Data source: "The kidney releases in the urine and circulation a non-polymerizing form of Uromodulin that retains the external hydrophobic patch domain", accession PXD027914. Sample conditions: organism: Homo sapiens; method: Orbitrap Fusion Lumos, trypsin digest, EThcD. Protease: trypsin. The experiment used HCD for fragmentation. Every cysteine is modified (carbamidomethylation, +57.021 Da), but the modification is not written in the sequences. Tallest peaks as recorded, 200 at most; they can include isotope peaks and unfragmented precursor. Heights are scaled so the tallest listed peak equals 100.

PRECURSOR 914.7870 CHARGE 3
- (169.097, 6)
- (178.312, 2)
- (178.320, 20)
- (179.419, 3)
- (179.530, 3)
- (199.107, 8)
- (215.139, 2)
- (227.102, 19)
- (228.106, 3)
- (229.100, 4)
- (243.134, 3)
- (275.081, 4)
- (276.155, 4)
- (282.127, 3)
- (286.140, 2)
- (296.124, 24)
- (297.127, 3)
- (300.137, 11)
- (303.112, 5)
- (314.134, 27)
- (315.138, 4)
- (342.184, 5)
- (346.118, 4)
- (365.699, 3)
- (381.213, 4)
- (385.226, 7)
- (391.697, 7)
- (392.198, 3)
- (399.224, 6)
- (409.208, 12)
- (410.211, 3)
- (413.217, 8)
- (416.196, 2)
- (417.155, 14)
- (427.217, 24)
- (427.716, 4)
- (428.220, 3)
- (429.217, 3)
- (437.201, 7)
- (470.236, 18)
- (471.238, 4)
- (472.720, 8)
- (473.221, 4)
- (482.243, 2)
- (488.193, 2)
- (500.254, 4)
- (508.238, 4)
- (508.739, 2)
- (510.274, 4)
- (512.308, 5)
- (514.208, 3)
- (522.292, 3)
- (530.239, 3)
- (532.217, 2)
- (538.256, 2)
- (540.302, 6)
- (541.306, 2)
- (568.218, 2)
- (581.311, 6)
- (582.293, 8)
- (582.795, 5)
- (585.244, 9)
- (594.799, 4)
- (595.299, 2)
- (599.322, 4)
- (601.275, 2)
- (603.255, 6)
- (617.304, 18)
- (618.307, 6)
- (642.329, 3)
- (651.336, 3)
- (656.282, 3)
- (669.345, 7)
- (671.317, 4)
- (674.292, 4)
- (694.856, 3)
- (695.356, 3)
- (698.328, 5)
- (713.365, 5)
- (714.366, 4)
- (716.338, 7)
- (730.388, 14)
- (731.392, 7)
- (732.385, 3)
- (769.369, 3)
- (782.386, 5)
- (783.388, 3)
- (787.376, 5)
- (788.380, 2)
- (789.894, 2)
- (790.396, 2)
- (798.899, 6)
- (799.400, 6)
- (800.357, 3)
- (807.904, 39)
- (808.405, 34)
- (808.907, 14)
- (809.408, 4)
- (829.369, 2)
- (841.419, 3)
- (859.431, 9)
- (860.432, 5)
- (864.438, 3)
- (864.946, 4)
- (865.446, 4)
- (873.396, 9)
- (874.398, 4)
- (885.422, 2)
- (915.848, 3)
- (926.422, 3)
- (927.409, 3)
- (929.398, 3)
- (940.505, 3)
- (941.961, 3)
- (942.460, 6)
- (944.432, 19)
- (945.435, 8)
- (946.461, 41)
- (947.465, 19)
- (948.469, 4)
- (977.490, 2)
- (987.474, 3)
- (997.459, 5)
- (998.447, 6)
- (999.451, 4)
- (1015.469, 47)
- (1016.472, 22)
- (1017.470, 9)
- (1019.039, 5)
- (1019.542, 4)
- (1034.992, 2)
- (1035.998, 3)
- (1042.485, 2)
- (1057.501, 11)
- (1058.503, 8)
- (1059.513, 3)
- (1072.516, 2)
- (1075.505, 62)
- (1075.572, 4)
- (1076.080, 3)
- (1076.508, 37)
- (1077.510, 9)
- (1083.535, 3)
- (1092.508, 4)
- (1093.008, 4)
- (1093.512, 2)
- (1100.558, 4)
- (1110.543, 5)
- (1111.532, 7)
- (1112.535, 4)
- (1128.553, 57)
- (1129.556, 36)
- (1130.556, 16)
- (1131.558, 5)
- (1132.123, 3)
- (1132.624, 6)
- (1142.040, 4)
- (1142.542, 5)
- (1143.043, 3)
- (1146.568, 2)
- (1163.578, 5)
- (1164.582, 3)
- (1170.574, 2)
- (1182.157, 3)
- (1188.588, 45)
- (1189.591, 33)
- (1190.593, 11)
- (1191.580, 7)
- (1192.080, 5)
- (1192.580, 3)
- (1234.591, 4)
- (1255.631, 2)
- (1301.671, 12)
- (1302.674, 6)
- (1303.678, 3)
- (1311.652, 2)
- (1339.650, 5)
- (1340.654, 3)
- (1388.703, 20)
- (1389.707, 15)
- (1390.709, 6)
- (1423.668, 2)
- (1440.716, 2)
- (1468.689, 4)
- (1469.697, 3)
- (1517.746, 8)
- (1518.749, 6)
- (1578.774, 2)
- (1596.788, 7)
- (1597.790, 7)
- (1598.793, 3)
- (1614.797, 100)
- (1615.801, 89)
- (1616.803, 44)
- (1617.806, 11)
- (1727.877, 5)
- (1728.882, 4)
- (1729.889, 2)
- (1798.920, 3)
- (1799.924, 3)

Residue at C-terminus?
Lysine, i.e. K.

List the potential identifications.
APMISVNCAAIPESLIESELFGHEK - 0.98

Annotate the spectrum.
169.097 b2+
199.107 int(PE-CO)
215.139 int(IE-CO)
227.102 int(PE)
228.106 int(PE) M+1
229.100 int(PM)
243.134 int(IE)
275.081 int(NC)
276.155 y2+
282.127 b3-H2O+
296.124 int(PES-H2O)
297.127 int(PES-H2O) M+1
300.137 b3+
303.112 int(CAA)
314.134 int(PES)
315.138 int(PES) M+1
342.184 int(PMI)
346.118 int(NCA)
365.699 y6++
385.226 a4+
413.217 b4+
416.196 int(CAAI)
417.155 int(NCAA)
427.217 int(IPES)
428.220 int(IPES) M+1
429.217 int(PMIS)
470.236 y4+
471.238 y4+ M+1
482.243 b5-H2O+
500.254 b5+
538.256 y9++
540.302 int(PESLI)
541.306 int(PESLI) M+1
581.311 b6-H2O+
594.799 y10++
595.299 y10++ M+1
599.322 b6+
617.304 y5+
618.307 y5+ M+1
642.329 y11-H2O++
651.336 y11++
669.345 int(PESLIE)
694.856 y12++
695.356 y12++ M+1
713.365 b7+
714.366 b7+ M+1
730.388 y6+
731.392 y6+ M+1
798.899 y14-H2O++
799.400 y14-H2O++ M+1
807.904 y14++
808.405 y14++ M+1
808.907 y14++ M+2
809.408 y14++ M+3
841.419 y7-H2O+
859.431 y7+
860.432 y7+ M+1
864.438 y15++
864.946 y15++ M+1
865.446 y15++ M+2
873.396 b8+
874.398 b8+ M+1
926.422 b9-H2O+
927.409 b9-NH3+
944.432 b9+
945.435 b9+ M+1
946.461 y8+
947.465 y8+ M+1
948.469 y8+ M+2
987.474 a10+
997.459 b10-H2O+
998.447 b10-NH3+
999.451 b10-NH3+ M+1
1015.469 b10+
1016.472 b10+ M+1
1017.470 b10+ M+2
1057.501 y9-H2O+
1058.503 y9-H2O+ M+1
1059.513 y9-H2O+ M+2
1072.516 y19++
1075.505 y9+
1076.508 y9+ M+1
1077.510 y9+ M+2
1100.558 a11+
1110.543 b11-H2O+
1111.532 b11-NH3+
1112.535 b11-NH3+ M+1
1128.553 b11+
1129.556 b11+ M+1
1130.556 b11+ M+2
1131.558 b11+ M+3
1170.574 y10-H2O+
1188.588 y10+
1189.591 y10+ M+1
1190.593 y10+ M+2
1301.671 y11+
1302.674 y11+ M+1
1303.678 y11+ M+2
1388.703 y12+
1389.707 y12+ M+1
1390.709 y12+ M+2
1423.668 b14-H2O+
1517.746 y13+
1518.749 y13+ M+1
1596.788 y14-H2O+
1597.790 y14-H2O+ M+1
1598.793 y14-H2O+ M+2
1614.797 y14+
1615.801 y14+ M+1
1616.803 y14+ M+2
1617.806 y14+ M+3
1727.877 y15+
1728.882 y15+ M+1
1729.889 y15+ M+2
1798.920 y16+
1799.924 y16+ M+1